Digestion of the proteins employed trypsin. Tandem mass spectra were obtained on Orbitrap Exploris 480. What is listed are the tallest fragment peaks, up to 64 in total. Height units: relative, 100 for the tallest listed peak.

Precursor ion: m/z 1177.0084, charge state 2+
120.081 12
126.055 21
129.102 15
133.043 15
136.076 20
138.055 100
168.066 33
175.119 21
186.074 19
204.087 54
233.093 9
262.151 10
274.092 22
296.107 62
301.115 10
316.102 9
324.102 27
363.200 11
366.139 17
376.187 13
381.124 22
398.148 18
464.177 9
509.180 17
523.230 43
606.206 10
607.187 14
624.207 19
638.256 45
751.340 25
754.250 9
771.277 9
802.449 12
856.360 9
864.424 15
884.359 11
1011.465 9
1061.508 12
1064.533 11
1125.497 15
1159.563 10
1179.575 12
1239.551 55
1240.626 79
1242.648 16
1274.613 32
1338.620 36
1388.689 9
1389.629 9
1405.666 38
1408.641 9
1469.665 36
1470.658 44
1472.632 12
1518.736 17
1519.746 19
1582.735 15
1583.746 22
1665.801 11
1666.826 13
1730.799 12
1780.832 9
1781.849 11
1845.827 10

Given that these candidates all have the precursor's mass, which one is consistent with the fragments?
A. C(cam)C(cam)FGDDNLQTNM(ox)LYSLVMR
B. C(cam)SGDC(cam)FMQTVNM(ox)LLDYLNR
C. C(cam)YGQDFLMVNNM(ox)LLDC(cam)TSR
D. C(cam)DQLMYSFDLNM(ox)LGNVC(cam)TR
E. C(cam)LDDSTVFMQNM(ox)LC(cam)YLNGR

Option: C; peptide: C(cam)YGQDFLMVNNM(ox)LLDC(cam)TSR. Per candidate, the matched b and y ions number 1 for A, 1 for B, 19 for C, 1 for D and 1 for E.

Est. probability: 99%
Fragment annotation: 175.119 y(1); 262.151 y(2); 363.200 y(3); 523.230 y(4); 638.256 y(5); 751.340 y(6); 864.424 y(7); 1011.465 y(8); 1125.497 y(9); 1239.551 y(10); 1338.620 y(11); 1469.665 y(12); 1582.735 y(13); 324.102 b(2); 381.124 b(3); 509.180 b(4); 624.207 b(5); 771.277 b(6); 884.359 b(7); 1061.508 y(9)-64; 1274.613 y(11)-64; 1405.666 y(12)-64; 1518.736 y(13)-64; 1665.801 y(14)-64; 1780.832 y(15)-64; 606.206 b(5)-18; 607.187 b(5)-17; 754.250 b(6)-17; 133.043 a(1); 296.107 a(2); 301.115 int GQD; 376.187 int DFL; 464.177 int YGQD; 120.081 imm. F; 136.076 imm. Y; 1470.658 y(12) isotope; 1519.746 y(13)-64 isotope; 1583.746 y(13) isotope; 1781.849 y(15)-64 isotope